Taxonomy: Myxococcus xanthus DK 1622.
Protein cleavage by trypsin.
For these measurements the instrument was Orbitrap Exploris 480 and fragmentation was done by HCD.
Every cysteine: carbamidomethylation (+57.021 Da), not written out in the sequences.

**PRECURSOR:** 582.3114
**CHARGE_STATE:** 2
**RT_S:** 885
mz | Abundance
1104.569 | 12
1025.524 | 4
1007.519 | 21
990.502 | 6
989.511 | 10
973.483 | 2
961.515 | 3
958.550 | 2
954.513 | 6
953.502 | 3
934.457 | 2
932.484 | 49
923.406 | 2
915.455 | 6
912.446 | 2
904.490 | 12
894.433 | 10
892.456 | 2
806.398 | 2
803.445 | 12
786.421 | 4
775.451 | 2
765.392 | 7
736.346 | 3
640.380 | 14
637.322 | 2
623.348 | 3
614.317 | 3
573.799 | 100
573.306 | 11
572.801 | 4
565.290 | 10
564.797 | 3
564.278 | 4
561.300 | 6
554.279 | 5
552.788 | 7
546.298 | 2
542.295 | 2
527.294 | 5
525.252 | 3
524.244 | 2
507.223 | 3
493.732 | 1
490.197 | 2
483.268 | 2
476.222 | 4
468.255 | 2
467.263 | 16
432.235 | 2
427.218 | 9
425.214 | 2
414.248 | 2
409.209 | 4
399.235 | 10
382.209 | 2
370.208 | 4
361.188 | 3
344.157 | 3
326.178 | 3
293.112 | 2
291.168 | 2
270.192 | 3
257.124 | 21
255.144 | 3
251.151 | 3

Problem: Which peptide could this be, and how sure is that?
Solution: RLEQLYEGR
Confidence: 0.99
Runners-up: none in contention

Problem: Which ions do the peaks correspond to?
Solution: 361.19 = y3; 524.24 = y4; 637.32 = y5; 765.39 = y6; 894.43 = y7; 1007.52 = y8; 270.19 = b2; 399.24 = b3; 527.29 = b4; 640.38 = b5; 803.45 = b6; 932.48 = b7; 989.51 = b8; 344.16 = y3-NH3; 507.22 = y4-NH3; 990.50 = y8-NH3; 382.21 = b3-NH3; 255.14 = b4-H2O++; 623.35 = b5-NH3; 786.42 = b6-NH3; 915.46 = b7-NH3; 775.45 = a6; 904.49 = a7; 961.52 = a8; 573.31 = precursor-H2O++; 573.80 = precursor-NH3++; 293.11 = YE internal

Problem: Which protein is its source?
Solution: MJ0042 family finger-like domain/tetratricopeptide repeat protein (MXAN_1942, Q1DAZ3), residues 806 to 814.

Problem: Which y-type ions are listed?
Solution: y3, y4, y5, y6, y7 and y8.

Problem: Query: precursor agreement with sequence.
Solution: The error is -1.1 ppm, given a calculated m/z of 582.3120.

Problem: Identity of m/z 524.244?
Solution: m/z 524.244: y4, the last 4 residues (YEGR), charge 1+.